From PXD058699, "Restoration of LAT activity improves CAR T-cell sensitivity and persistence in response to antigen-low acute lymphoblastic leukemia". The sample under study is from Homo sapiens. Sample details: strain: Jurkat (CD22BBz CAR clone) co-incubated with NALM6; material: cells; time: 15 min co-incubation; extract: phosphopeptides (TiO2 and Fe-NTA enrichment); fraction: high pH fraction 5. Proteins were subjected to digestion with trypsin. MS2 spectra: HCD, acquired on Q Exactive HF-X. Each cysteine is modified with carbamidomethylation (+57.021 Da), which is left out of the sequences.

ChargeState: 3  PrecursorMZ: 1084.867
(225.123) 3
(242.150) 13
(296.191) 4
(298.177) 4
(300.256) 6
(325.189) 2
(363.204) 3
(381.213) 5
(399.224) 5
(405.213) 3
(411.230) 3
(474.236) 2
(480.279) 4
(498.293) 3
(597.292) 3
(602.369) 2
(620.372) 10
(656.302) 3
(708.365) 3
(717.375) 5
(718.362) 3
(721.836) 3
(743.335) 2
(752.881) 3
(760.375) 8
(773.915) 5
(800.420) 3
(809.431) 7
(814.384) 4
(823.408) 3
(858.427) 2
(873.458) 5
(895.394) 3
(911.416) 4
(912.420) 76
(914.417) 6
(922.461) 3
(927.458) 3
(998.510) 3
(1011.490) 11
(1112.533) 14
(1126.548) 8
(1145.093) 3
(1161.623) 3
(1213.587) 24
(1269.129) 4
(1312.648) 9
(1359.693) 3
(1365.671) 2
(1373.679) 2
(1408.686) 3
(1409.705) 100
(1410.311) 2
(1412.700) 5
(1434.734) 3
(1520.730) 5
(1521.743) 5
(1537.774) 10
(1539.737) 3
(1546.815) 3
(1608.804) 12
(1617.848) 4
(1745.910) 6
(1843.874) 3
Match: LQYK[Label:2H(4)]T[Phospho]PPPSYNSALAQPVTTVPSMGETER[Label:13C(6)]
Estimated probability: 75%
Other possibilities: LQYK[Label:2H(4)]TPPPS[Phospho]YNSALAQPVTTVPSMGETER[Label:13C(6)] (10%); LQYK[Label:2H(4)]TPPPSYNS[Phospho]ALAQPVTTVPSMGETER[Label:13C(6)] (10%)
From protein: UV radiation resistance-associated gene protein (UVRAG, Q9P2Y5)
Observed mass: 3251.579 Da
Annotated peaks, assuming the first: 411.230: y3 | 597.292: y5 | 912.420: y8 | 1011.490: y9 | 1112.533: y10 | 1213.587: y11 | 1312.648: y12 | 1409.705: y13 | 1537.774: y14 | 1608.804: y15 | 242.150: b2 | 405.213: b3 | 858.427: b15²⁺ | 1843.874: b16 | 922.461: b16²⁺ | 895.394: y8-NH3 | 1520.730: y14-NH3 | 760.375: y14-H2O²⁺ | 225.123: b2-NH3 | 620.372: b5-H3PO4 | 1161.623: b10-H3PO4 | 721.836: b12-H2O²⁺ | 717.375: b13-H3PO4²⁺ | 1546.815: b14-H3PO4 | 773.915: b14-H3PO4²⁺ | 814.384: b14-NH3²⁺ | 1617.848: b15-H3PO4 | 809.431: b15-H3PO4²⁺ | 1745.910: b16-H3PO4 | 873.458: b16-H3PO4²⁺ | 1412.700: b26-H2O²⁺ | 296.191: int. YK[Label:2H(4)] | 298.177: int. PVT | 325.189: int. QPV | 399.224: int. PVTT | 498.293: int. PVTTV | 656.302: int. PPPSYN | 1521.743: y14-NH3 13C